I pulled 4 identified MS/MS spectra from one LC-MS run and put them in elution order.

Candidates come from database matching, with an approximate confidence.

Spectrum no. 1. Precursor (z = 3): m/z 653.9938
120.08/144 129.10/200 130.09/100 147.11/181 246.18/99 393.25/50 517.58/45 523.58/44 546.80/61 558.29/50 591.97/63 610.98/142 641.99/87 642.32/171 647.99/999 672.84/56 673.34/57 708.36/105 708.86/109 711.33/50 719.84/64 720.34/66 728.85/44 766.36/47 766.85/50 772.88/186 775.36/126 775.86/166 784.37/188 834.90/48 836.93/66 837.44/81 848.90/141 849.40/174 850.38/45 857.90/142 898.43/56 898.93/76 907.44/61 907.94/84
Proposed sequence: EGTKEAHDRAENTQFVK (confidence 99%)
Theoretical neutral mass: 1958.9446 Da; Order taken from the database: H7-D8, R9-T13
Labelled peaks:
m/z 147.11: y1
m/z 246.18: y2
m/z 393.25: y3
m/z 546.80: y9^2
m/z 672.84: y11^2
m/z 708.36: y12^2
m/z 772.88: y13^2
m/z 836.93: y14^2
m/z 558.29: y14^3
m/z 591.97: y15^3
m/z 610.98: y16^3
m/z 720.34: b13^2
m/z 784.37: b14^2
m/z 857.90: b15^2
m/z 907.44: b16^2
m/z 129.10: y1-18
m/z 130.09: y1-17
m/z 850.38: b8-18
m/z 711.33: b13-18^2
m/z 775.36: b14-18^2
m/z 775.86: b14-17^2
m/z 848.90: b15-18^2
m/z 849.40: b15-17^2
m/z 898.43: b16-18^2
m/z 647.99: p-18^3
m/z 120.08: immonium F
m/z 673.34: y11^2 13C
m/z 708.86: y12^2 13C
m/z 837.44: y14^2 13C
m/z 898.93: b16-18^2 13C
m/z 907.94: b16^2 13C

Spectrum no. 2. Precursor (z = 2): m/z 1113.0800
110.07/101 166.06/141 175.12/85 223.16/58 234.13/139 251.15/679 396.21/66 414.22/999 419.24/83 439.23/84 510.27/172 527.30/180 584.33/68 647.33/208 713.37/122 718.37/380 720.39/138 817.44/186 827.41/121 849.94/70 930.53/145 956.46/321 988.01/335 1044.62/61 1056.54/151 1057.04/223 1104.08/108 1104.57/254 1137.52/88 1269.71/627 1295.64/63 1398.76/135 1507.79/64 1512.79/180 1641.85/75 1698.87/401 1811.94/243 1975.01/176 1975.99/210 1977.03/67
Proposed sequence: IHYIGQ[+0.9840]NEPELLVAHAYTR (confidence 95%)
Theoretical neutral mass: 2224.1277 Da; Order taken from the database: P9-L11, Y17-T18
Labelled peaks:
m/z 175.12: y1
m/z 439.23: y3
m/z 510.27: y4
m/z 647.33: y5
m/z 718.37: y6
m/z 817.44: y7
m/z 930.53: y8
m/z 1269.71: y11
m/z 1398.76: y12
m/z 1512.79: y13
m/z 1641.85: y14
m/z 1698.87: y15
m/z 849.94: y15^2
m/z 1811.94: y16
m/z 1975.01: y17
m/z 988.01: y17^2
m/z 1056.54: y18^2
m/z 251.15: b2
m/z 414.22: b3
m/z 527.30: b4
m/z 584.33: b5
m/z 713.37: b6
m/z 827.41: b7
m/z 956.46: b8
m/z 1295.64: b11
m/z 1507.79: b13
m/z 396.21: b3-18
m/z 223.16: a2
m/z 1104.08: p-18^2
m/z 1104.57: p-17^2
m/z 110.07: immonium H
m/z 1057.04: y18^2 13C

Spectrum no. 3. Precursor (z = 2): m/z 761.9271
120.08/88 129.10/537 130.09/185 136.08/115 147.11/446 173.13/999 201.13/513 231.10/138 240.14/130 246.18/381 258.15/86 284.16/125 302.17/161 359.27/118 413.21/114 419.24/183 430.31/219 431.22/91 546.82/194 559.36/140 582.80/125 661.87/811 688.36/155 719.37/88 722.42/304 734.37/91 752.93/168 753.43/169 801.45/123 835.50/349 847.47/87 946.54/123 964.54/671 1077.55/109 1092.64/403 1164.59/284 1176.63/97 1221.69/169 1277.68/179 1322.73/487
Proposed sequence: TVTEKELYEALVK (confidence 99%)
Theoretical neutral mass: 1521.8290 Da; Order taken from the database: T1-V2, Y8-E9
Labelled peaks:
m/z 147.11: y1
m/z 246.18: y2
m/z 359.27: y3
m/z 430.31: y4
m/z 722.42: y6
m/z 835.50: y7
m/z 964.54: y8
m/z 1092.64: y9
m/z 546.82: y9^2
m/z 1221.69: y10
m/z 1322.73: y11
m/z 661.87: y11^2
m/z 201.13: b2
m/z 302.17: b3
m/z 431.22: b4
m/z 688.36: b6
m/z 801.45: b7
m/z 1164.59: b10
m/z 582.80: b10^2
m/z 1277.68: b11
m/z 129.10: y1-18
m/z 130.09: y1-17
m/z 946.54: y8-18
m/z 284.16: b3-18
m/z 413.21: b4-18
m/z 173.13: a2
m/z 752.93: p-18^2
m/z 231.10: int(TE)
m/z 240.14: int(EK-18)
m/z 258.15: int(EK)
m/z 136.08: immonium Y
m/z 753.43: p-18^2 13C

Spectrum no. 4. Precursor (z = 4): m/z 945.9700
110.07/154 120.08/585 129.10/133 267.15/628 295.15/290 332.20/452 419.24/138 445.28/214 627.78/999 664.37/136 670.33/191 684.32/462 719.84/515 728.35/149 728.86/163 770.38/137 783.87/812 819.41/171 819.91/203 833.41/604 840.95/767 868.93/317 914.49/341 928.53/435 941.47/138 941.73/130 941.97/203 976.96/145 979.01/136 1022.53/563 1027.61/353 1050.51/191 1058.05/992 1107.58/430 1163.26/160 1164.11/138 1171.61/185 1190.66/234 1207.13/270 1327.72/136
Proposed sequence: FFSDKETFHDIAQVASEFPGAQHYVGGNAALIGQK with an M+1 precursor (confidence 90%)
Theoretical neutral mass: 3778.8380 Da; Order taken from the database: S3-D10, P19-Q22, G26-L31, G33-K35
Labelled peaks:
m/z 332.20: y3
m/z 445.28: y4
m/z 928.53: y10
m/z 1027.61: y11
m/z 1190.66: y12
m/z 1327.72: y13
m/z 664.37: y13^2
m/z 840.95: y17^2
m/z 914.49: y18^2
m/z 979.01: y19^2
m/z 1022.53: y20^2
m/z 1058.05: y21^2
m/z 1107.58: y22^2
m/z 1171.61: y23^2
m/z 1207.13: y24^2
m/z 295.15: b2
m/z 627.78: b10^2
m/z 684.32: b11^2
m/z 719.84: b12^2
m/z 783.87: b13^2
m/z 833.41: b14^2
m/z 868.93: b15^2
m/z 976.96: b17^2
m/z 129.10: y1-18
m/z 267.15: a2
m/z 941.47: p-17^4
m/z 110.07: immonium H
m/z 120.08: immonium F
m/z 941.73: p-17^4 13C

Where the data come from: Derived from Homo sapiens. Digestion: trypsin. Peptides were fragmented with HCD.